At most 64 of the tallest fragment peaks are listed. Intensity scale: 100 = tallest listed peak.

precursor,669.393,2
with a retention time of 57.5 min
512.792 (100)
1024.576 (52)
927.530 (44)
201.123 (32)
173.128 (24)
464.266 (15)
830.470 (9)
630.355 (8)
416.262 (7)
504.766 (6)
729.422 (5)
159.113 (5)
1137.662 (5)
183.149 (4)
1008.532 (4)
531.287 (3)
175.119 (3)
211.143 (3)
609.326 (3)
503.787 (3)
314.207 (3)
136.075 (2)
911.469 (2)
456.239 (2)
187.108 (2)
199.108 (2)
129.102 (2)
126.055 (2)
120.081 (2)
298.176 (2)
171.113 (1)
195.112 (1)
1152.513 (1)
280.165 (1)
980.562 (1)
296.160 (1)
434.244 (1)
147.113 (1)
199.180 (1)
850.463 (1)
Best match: TVLPPTVVDQIR - confident, 99%
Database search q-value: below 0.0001
Organism: Sordaria macrospora
Measured neutral mass: 1336.771 Da
Marked peaks: 171.11 PT-CO internal; 173.13 a2; 175.12 y1; 183.15 LP-CO internal; 195.11 PP internal; 199.11 PT internal; 201.12 b2; 211.14 LP internal; 280.17 PTV-H2O internal; 296.16 PPT internal; 298.18 PTV internal; 314.21 b3; 416.26 y3; 464.27 y8++; 503.79 y9-H2O++; 512.79 y9++; 531.29 y4; 609.33 PPTVVD internal; 630.36 y5; 729.42 y6; 830.47 y7; 927.53 y8; 1024.58 y9; 1137.66 y10

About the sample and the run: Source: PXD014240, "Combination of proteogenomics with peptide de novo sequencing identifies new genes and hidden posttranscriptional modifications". The sample was obtained from Sordaria macrospora. Proteins were proteolysed with trypsin.